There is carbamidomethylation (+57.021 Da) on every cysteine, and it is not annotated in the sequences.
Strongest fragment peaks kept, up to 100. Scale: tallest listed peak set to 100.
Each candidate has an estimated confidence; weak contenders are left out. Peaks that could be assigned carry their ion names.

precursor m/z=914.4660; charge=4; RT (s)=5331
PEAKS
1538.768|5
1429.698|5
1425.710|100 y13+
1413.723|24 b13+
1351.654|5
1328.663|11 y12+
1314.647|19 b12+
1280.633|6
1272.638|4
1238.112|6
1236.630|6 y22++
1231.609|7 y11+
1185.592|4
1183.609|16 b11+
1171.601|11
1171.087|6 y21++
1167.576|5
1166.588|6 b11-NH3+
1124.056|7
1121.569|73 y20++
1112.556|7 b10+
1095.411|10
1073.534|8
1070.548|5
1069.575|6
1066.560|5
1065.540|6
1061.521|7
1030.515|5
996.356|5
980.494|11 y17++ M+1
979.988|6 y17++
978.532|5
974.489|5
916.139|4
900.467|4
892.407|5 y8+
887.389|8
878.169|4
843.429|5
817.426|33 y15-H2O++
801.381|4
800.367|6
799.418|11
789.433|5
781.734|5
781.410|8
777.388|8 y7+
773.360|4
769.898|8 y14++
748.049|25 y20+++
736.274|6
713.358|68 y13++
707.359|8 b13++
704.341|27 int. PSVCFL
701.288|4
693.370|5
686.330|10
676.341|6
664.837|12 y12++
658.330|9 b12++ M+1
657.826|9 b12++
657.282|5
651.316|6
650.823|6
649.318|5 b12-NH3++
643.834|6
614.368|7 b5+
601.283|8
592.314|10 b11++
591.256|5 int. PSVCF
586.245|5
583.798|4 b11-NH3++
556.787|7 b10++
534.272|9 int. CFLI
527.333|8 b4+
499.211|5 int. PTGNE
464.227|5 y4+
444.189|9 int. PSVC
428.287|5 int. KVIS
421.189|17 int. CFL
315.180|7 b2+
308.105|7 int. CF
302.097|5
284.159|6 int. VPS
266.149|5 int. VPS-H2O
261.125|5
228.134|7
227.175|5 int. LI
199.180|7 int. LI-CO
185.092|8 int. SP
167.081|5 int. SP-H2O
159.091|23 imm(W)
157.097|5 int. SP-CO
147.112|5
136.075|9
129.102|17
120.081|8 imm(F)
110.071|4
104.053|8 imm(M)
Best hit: WKVISPTGNEAMVPSVCFLIPPPNKDAIEMASR (secure, 99%)
Modified residues: only the fixed ones
Elemental formula: C163H260N42O47S3
Calculated mass: 3653.8408 Da
Precursor mass error: -1.6 ppm
Matched intensity: 69%
Backbone bonds with an ion: 15 of 32
Source protein: Microtubule-actin cross-linking factor 1, isoforms 1/2/3/4/5 (MACF1, Q9UPN3)
Position in protein: 903-935
Species: Homo sapiens
Measured neutral mass: 3653.835 Da

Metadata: Species: Homo sapiens. The sample: extract: whole proteome; method: triplex SILAC (light/medium/heavy), basic reversed-phase fractionation, Q Exactive; silac mix: light lenalidomide 1 uM, medium lenalidomide 10 uM, heavy DMSO; fraction: 06. Proteins were cut into peptides with trypsin. How were the ions fragmented? By HCD.